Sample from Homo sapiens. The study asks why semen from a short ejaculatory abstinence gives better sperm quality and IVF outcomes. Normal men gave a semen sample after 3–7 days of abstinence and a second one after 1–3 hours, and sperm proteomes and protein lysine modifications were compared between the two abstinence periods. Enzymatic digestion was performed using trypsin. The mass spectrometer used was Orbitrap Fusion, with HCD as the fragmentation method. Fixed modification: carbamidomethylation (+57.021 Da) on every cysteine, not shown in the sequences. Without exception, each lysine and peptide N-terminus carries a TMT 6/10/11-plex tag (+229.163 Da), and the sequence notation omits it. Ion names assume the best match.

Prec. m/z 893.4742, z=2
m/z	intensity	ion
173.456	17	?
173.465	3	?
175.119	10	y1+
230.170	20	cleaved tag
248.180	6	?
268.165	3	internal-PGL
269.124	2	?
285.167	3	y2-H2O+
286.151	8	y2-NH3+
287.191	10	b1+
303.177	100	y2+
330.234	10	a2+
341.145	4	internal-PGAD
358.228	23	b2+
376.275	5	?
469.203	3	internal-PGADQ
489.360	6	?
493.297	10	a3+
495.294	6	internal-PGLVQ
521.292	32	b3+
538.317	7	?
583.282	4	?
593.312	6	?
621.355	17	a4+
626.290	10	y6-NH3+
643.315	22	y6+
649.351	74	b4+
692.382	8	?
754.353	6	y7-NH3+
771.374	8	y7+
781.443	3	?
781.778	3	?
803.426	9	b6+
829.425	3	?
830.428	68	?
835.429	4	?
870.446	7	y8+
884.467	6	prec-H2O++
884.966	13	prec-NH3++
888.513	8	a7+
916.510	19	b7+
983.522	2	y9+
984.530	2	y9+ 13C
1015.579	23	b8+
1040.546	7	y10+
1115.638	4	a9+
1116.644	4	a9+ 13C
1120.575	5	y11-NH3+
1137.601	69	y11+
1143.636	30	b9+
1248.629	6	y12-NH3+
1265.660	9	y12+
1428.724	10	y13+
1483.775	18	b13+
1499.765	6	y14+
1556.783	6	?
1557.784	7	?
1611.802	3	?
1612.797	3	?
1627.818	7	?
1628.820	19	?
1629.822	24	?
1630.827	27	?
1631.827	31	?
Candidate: GAYQPGLVQPGADQR
ID confidence: near certain
Modifications: only the fixed ones | Formula: C75[13C]4H125N22[15N]O24 | Precursor error: -1.9 ppm | Matched intensity: 70% | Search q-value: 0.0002 | Source protein: Glutamine-rich protein 2 (QRICH2, Q9H0J4) | Species: Homo sapiens | Measured neutral mass: 1784.934 Da